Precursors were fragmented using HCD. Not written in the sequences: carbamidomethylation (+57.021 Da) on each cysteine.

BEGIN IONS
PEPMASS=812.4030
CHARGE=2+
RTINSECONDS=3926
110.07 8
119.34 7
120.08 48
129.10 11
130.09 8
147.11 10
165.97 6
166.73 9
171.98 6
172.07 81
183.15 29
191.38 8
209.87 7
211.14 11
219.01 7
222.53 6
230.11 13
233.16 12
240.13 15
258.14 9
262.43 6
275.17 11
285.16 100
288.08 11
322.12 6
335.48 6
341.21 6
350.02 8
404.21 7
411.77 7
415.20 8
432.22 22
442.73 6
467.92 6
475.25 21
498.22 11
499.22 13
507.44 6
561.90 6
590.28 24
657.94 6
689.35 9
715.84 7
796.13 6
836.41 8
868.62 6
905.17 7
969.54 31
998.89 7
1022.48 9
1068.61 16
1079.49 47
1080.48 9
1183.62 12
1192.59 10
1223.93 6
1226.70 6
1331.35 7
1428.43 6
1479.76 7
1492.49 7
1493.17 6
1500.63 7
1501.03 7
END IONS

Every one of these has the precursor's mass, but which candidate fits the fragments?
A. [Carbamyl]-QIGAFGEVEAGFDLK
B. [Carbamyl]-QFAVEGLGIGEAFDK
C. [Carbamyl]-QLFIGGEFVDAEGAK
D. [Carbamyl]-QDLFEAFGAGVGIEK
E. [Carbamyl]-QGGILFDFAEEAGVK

C.

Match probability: 0.99
Annotation: 147.11 (y1); 275.17 (y3); 404.21 (y4); 475.25 (y5); 590.28 (y6); 689.35 (y7); 836.41 (y8); 1022.48 (y10); 1079.49 (y11); 1192.59 (y12); 172.07 (b1); 285.16 (b2); 432.22 (b3); 129.10 (y1-H2O); 130.09 (y1-NH3); 258.14 (y3-NH3); 415.20 (b3-NH3); 120.08 (Imm-F)